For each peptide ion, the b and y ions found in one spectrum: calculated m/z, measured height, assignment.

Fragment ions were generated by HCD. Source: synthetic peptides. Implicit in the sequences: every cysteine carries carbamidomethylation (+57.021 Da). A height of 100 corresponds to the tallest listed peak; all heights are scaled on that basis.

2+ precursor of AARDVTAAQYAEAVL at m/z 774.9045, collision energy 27
132.102 2 y1
231.170 18 y2
299.183 1 b3
302.207 2 y3
378.704 4 b8 2+
414.210 2 b4
431.250 2 y4
442.733 33 b9 2+
513.278 9 b5
524.265 84 b10 2+
559.783 81 b11 2+
614.326 9 b6
624.304 100 b12 2+
659.823 39 b13 2+
665.350 2 y6
685.363 16 b7
709.357 2 b14 2+
756.400 22 b8
884.458 63 b9
1047.522 29 b10
1118.559 17 b11
1247.601 20 b12
1318.639 37 b13

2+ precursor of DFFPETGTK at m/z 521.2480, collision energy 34
147.113 3 y1
248.160 2 y2
263.103 36 b2
305.182 6 y3
316.666 18 y6 2+
390.200 7 y7 2+
406.230 24 y4
535.272 9 y5
632.325 100 y6
779.393 33 y7

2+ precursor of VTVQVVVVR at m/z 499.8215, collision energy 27
175.119 9 y1
201.123 40 b2
274.187 7 y2
300.192 2 b3
350.229 10 y6 2+
373.256 14 y3
399.763 22 y7 2+
428.250 13 b4
450.287 5 y8 2+
472.324 49 y4
527.319 6 b5
571.393 74 y5
626.387 2 b6
699.451 100 y6
725.456 1 b7
798.520 69 y7
899.567 20 y8

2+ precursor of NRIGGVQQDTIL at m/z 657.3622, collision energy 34
132.102 8 y1
245.186 29 y2
271.151 31 b2
299.177 4 b6 2+
363.206 21 b7 2+
384.235 20 b3
427.236 15 b8 2+
441.257 13 b4
484.749 13 b9 2+
498.278 20 b5
535.273 30 b10 2+
597.347 100 b6
725.405 98 b7
853.464 27 b8
968.491 58 b9
1069.538 53 b10
1182.623 5 b11

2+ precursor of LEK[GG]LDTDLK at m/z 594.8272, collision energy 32
147.113 57 y1
243.134 24 b2
260.197 100 y2
375.224 8 y3
473.764 22 y7 2+
476.271 31 y4
485.272 36 b3
538.285 9 y8 2+
591.298 56 y5
598.356 11 b4
704.383 95 y6
929.457 22 b7
946.520 99 y7
1075.563 37 y8

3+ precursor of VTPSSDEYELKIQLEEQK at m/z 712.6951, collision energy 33
138.089 5 y2 2+
147.113 32 y1
201.123 71 b2
275.171 21 y2
404.214 15 y3
508.293 5 y8 2+
533.257 17 y4
564.835 16 y9 2+
710.888 17 y11 2+
774.399 37 y6
775.409 21 y12 2+
832.923 11 y13 2+
876.439 53 y14 2+
887.483 56 y7
919.955 79 y15 2+
968.481 100 y16 2+
1015.578 28 y8
1128.662 20 y9
1257.705 8 y10